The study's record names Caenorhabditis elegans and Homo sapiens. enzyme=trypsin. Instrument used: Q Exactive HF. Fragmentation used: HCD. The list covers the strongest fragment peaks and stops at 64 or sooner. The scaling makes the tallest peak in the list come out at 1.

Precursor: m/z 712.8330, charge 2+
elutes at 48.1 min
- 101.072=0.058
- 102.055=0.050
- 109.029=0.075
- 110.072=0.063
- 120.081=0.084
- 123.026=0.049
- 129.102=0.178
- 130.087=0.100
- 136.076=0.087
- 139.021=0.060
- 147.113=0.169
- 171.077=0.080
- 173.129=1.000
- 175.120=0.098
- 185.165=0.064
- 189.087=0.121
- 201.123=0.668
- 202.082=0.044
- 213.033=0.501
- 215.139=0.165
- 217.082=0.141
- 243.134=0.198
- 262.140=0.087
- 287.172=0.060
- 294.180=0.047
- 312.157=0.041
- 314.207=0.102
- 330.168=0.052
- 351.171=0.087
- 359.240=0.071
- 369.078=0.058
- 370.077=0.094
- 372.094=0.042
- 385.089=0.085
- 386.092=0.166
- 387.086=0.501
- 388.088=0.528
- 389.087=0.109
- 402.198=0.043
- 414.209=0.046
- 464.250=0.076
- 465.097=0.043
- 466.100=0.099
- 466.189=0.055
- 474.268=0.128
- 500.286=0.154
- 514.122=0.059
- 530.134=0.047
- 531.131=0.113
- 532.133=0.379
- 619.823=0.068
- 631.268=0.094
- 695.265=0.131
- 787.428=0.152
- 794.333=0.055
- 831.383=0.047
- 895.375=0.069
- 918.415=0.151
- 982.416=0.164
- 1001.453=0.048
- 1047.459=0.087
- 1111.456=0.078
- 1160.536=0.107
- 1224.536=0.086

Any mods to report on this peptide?
Yes, the peptide bears oxidation on M12.

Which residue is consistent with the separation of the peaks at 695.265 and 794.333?
gap=99.068; residue=valine (V); residue mass=99.068

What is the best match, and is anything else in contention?
TVLESTVNDDGM[Oxidation]K, 99%

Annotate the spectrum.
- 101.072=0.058 n/a
- 102.055=0.050 imm. E
- 109.029=0.075 n/a
- 110.072=0.063 n/a
- 120.081=0.084 n/a
- 123.026=0.049 n/a
- 129.102=0.178 y1-H2O
- 130.087=0.100 y1-NH3
- 136.076=0.087 n/a
- 139.021=0.060 n/a
- 147.113=0.169 y1
- 171.077=0.080 n/a
- 173.129=1.000 a2
- 175.120=0.098 n/a
- 185.165=0.064 n/a
- 189.087=0.121 n/a
- 201.123=0.668 b2
- 202.082=0.044 n/a
- 213.033=0.501 n/a
- 215.139=0.165 n/a
- 217.082=0.141 n/a
- 243.134=0.198 n/a
- 262.140=0.087 n/a
- 287.172=0.060 y3-CH4SO
- 294.180=0.047 n/a
- 312.157=0.041 LES-H2O internal
- 314.207=0.102 b3
- 330.168=0.052 LES internal
- 351.171=0.087 y3
- 359.240=0.071 n/a
- 369.078=0.058 n/a
- 370.077=0.094 n/a
- 372.094=0.042 n/a
- 385.089=0.085 n/a
- 386.092=0.166 n/a
- 387.086=0.501 n/a
- 388.088=0.528 n/a
- 389.087=0.109 n/a
- 402.198=0.043 y4-CH4SO
- 414.209=0.046 n/a
- 464.250=0.076 n/a
- 465.097=0.043 n/a
- 466.100=0.099 n/a
- 466.189=0.055 n/a
- 474.268=0.128 n/a
- 500.286=0.154 n/a
- 514.122=0.059 n/a
- 530.134=0.047 n/a
- 531.131=0.113 n/a
- 532.133=0.379 n/a
- 619.823=0.068 n/a
- 631.268=0.094 y6-CH4SO
- 695.265=0.131 y6
- 787.428=0.152 n/a
- 794.333=0.055 y7
- 831.383=0.047 y8-CH4SO
- 895.375=0.069 y8
- 918.415=0.151 y9-CH4SO
- 982.416=0.164 y9
- 1001.453=0.048 n/a
- 1047.459=0.087 y10-CH4SO
- 1111.456=0.078 y10
- 1160.536=0.107 y11-CH4SO
- 1224.536=0.086 y11

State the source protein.
Arrestin C-terminal-like domain-containing protein (arrd-25, Q17624, Caenorhabditis elegans), residues 446 to 458.

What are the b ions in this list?
b2 and b3.